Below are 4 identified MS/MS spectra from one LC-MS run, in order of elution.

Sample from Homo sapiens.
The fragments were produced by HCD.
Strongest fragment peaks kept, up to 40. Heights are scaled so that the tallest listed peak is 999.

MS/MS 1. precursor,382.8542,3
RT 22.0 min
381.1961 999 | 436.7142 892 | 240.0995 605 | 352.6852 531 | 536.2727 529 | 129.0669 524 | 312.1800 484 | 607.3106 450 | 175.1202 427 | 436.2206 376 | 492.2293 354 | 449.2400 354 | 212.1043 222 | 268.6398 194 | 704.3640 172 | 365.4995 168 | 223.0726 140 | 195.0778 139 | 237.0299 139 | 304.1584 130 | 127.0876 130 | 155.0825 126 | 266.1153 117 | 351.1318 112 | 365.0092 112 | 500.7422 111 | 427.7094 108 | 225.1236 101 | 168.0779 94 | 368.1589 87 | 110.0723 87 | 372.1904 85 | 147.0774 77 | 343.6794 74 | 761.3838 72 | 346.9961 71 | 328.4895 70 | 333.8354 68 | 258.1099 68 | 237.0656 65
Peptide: EQQGPASHHR [confident]
Source protein: Gastrin (GAST, P01350)
Order not shown by the fragments: E1-Q2
Annotation: 175.12 y1, 312.18 y2, 449.24 y3, 225.12 y3++, 536.27 y4, 268.64 y4++, 607.31 y5, 304.16 y5++, 704.36 y6, 352.69 y6++, 761.38 y7, 381.20 y7++, 258.11 b2, 343.68 y6-H2O++, 372.19 y7-H2O++, 436.22 y8-H2O++, 436.71 y8-NH3++, 500.74 y9-NH3++, 240.10 b2-H2O, 368.16 b3-H2O, 127.09 int(GP-CO), 155.08 int(GP), 110.07 imm H

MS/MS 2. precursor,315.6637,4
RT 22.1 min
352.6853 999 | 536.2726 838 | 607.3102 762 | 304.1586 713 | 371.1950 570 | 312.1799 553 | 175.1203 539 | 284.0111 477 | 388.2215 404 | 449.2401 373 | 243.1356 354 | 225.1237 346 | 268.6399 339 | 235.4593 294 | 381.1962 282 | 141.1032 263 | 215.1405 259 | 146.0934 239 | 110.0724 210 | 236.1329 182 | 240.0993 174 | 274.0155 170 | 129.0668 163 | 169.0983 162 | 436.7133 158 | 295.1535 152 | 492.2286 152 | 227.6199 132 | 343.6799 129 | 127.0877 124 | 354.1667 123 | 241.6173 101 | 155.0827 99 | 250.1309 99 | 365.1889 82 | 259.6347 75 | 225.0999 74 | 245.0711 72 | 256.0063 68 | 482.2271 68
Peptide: LEQQGPASHHR [confident]
Source protein: Gastrin (GAST, P01350)
Order not shown by the fragments: L1-E2
Annotation: 175.12 y1, 312.18 y2, 449.24 y3, 225.12 y3++, 536.27 y4, 268.64 y4++, 607.31 y5, 304.16 y5++, 352.69 y6++, 235.46 y6+++, 381.20 y7++, 243.14 b2, 371.20 b3, 295.15 y2-NH3, 259.63 y4-H2O++, 343.68 y6-H2O++, 436.71 y8-NH3++, 354.17 b3-NH3, 482.23 b4-NH3, 215.14 a2, 127.09 int(GP-CO), 141.10 int(PA-CO), 155.08 int(GP), 169.10 int(PA), 225.10 int(SH), 110.07 imm H

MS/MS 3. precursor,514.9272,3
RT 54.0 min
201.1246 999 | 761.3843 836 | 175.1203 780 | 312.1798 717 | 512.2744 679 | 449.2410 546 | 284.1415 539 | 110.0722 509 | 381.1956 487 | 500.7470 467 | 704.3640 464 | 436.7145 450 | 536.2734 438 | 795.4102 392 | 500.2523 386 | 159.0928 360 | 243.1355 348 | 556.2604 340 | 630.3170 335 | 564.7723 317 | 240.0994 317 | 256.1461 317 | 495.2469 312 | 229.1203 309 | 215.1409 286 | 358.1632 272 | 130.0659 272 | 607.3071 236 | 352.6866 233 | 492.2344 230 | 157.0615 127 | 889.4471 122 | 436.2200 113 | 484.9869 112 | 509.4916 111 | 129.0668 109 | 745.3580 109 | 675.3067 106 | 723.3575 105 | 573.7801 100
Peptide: PWLEQQGPASHHR [confident]
Source protein: Gastrin (GAST, P01350)
Order not shown by the fragments: E4-Q5
Annotation: 175.12 y1, 312.18 y2, 449.24 y3, 536.27 y4, 607.31 y5, 704.36 y6, 352.69 y6++, 761.38 y7, 381.20 y7++, 889.45 y8, 573.78 y10++, 630.32 y11++, 723.36 y12++, 284.14 b2, 436.22 y8-H2O++, 436.71 y8-NH3++, 500.25 y9-H2O++, 500.75 y9-NH3++, 564.77 y10-H2O++, 256.15 a2, 215.14 int(LE-CO), 243.14 int(LE), 110.07 imm H, 159.09 imm W

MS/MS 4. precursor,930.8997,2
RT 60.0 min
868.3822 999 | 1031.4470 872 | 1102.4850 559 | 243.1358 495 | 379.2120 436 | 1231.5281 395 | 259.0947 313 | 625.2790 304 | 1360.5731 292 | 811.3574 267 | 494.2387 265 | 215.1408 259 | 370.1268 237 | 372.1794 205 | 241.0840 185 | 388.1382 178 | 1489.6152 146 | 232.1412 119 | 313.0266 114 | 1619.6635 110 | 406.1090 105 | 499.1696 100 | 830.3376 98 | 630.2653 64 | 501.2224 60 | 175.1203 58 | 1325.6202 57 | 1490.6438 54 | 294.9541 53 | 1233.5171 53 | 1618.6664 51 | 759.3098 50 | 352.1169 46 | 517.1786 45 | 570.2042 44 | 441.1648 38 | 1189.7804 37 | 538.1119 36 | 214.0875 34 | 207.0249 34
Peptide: LEEEEEAYGWMDFGR [confident]
Source protein: Gastrin (GAST, P01350)
Order not shown by the fragments: L1-E2
Annotation: 175.12 y1, 232.14 y2, 379.21 y3, 494.24 y4, 625.28 y5, 811.36 y6, 868.38 y7, 1031.45 y8, 1102.49 y9, 1231.53 y10, 1360.57 y11, 1489.62 y12, 1618.67 y13, 243.14 b2, 372.18 b3, 501.22 b4, 630.27 b5, 759.31 b6, 215.14 a2, 241.08 int(EE-H2O), 259.09 int(EE), 370.13 int(EEE-H2O), 388.14 int(EEE), 517.18 int(EEEE)